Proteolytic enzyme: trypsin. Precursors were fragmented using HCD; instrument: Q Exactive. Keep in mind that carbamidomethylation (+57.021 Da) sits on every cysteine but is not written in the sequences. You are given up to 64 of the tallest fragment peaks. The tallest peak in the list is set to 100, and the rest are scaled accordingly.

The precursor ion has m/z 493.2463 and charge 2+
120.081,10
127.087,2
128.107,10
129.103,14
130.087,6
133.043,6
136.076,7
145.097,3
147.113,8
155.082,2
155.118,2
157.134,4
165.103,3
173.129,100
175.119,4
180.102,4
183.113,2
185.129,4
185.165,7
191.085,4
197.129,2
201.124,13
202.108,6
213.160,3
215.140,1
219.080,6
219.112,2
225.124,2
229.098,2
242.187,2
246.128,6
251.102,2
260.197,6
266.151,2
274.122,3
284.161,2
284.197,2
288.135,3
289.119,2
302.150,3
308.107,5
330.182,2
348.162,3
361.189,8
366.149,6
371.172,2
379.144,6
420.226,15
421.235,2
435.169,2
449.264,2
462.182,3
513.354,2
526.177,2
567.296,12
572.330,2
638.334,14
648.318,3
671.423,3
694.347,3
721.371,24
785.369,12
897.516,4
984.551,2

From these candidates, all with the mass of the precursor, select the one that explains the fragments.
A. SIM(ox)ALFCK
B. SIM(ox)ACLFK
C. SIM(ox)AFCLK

The answer is SIM(ox)AFCLK, option C.

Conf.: firm, 99%
Ion assignments:
F immonium 120.08
y(1)-H2O 129.10
y(1)-NH3 130.09
C(cam) immonium 133.04
y(1) 147.11
a(2) 173.13
b(2)-H2O 183.11
int M(ox)A-CO 191.09
b(2) 201.12
int M(ox)A 219.08
int AF 219.11
y(2)-H2O 242.19
int CL-CO 246.13
y(2) 260.20
int CL 274.12
b(3)-CH4SO 284.16
int FC 308.11
b(3) 348.16
int M(ox)AF 366.15
int AFC 379.14
y(3) 420.23
int M(ox)AFC 526.18
y(4) 567.30
y(5) 638.33
y(6)-CH4SO 721.37
y(6) 785.37